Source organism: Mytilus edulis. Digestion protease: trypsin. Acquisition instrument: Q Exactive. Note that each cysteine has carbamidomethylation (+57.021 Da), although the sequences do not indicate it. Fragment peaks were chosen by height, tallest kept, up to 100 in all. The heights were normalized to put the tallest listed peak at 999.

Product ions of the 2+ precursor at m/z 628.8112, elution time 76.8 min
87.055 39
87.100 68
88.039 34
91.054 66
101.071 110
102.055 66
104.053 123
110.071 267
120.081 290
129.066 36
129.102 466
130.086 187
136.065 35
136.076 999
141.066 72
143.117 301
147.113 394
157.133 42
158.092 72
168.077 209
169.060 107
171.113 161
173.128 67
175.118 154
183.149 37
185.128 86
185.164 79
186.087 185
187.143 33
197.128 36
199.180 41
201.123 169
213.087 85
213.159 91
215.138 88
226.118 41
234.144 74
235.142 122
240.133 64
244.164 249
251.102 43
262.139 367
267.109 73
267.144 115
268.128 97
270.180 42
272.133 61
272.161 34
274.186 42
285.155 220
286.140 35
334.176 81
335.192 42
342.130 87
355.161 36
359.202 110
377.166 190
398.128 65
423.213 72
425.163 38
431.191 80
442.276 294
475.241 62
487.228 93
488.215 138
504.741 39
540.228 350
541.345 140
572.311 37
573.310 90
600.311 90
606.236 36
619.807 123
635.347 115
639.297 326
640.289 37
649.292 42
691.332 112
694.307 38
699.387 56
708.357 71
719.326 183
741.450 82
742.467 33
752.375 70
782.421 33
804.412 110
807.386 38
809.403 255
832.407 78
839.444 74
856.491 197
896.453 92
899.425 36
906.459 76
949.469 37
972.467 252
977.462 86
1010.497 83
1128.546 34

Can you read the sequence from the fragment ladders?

With a charge of 2+, the precursor at m/z 628.8112 amounts to 1255.608 Da as a neutral molecule.

Here is the y series, read from the C-terminus and starting from water plus a proton (19.018):
y1 147.113: +128.095 = K
y2 262.139: +115.026 = D
y3 377.166: +115.027 = D
y4 540.228: +163.062 = Y
y5 639.297: +99.069 = V
y6 752.375: +113.078 = L/I
y7 809.403: +57.028 = G
y8 972.467: +163.064 = Y
y10 1128.546: +156.079 = a gap (could be G + V, in either order)
How far from the last y ion to MH+? 128.07 = Q

b fragments, read from the N-terminus, starting with one proton (1.007):
b2 186.087: +185.080 = a gap (could be A + N, or G + Q, in either order)
b3 285.155: +99.068 = V

Given the precursor mass, the b ion at 186.087 and the y ion at 1128.546 break bonds that are 57.01 apart: G

Peptide match QGVYGIVYDDK; calc. mass 1255.608 Da. Telling L from I takes more than these masses.

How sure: confident
Marked peaks: immonium Y 136.076 | y1-H2O 129.102 | y1 147.113 | y2 262.139 | y4 540.228 | y5 639.297 | int GI-CO 143.117 | y7 809.403 | y8 972.467 | b3 285.155 | b2-H2O 168.077 | y3 377.166 | y1-NH3 130.086 | b2 186.087 | int GI 171.113 | b5-NH3 488.215 | precursor-H2O^2 619.807 | b3-H2O 267.144 | a1 101.071 | b2-NH3 169.060 | b3-NH3 268.128 | b5-H2O 487.228 | int IV 213.159 | b6-H2O 600.311 | b9-H2O 977.462 | int YGI 334.176 | b4-NH3 431.191 | int IV-CO 185.164 | a2 158.092 | y6 752.375 | b7-H2O 699.387 | int GIV 270.180 | immonium D 88.039 | y10 1128.546